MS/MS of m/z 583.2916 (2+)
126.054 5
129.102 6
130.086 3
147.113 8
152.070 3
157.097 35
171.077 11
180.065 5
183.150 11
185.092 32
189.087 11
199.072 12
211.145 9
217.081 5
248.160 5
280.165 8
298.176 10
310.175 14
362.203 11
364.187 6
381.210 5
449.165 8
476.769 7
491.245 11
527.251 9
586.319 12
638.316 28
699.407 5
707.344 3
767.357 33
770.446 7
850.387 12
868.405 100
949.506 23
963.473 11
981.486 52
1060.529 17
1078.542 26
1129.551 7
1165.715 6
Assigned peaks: y1+ 147.113, y2+ 248.160, y3+ 362.203, y4+ 491.245, y5+ 638.316, y6+ 767.357, y7+ 868.405, y8+ 981.486, y9+ 1078.542, b2+ 185.092, b3+ 298.176, y1-H2O+ 129.102, y1-NH3+ 130.086, y7-H2O+ 850.387, y8-H2O+ 963.473, y9-H2O+ 1060.529, b3-H2O+ 280.165, b4-H2O+ 381.210, a2+ 157.097, int(PL-CO) 183.150, int(PL) 211.145
Proposed peptide: SPLTEFENTK
Estimated probability: 99%
Calculated monoisotopic mass: 1164.5663 Da | Precursor error: +2.0 ppm | Bond coverage: 9 of 9 | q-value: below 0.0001 | Protein match: Etoposide-induced protein 2.4 homolog (LOC113497240, A0A7E5VW49) | Measured neutral mass: 1164.569 Da | Residues whose order the peaks leave open: none

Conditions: The study's record names Spodoptera frugiperda and Trichoplusia ni. Sample conditions: strain: High Five; material: cells; extract: tryptic peptides, high pH reversed-phase prefractionated; method: MaxQuant Andromeda peak list, HCD FTMS. Proteins were cut into peptides with trypsin. These are deconvoluted peaks, so an ion of higher charge, the precursor included, can appear at its 1+ m/z.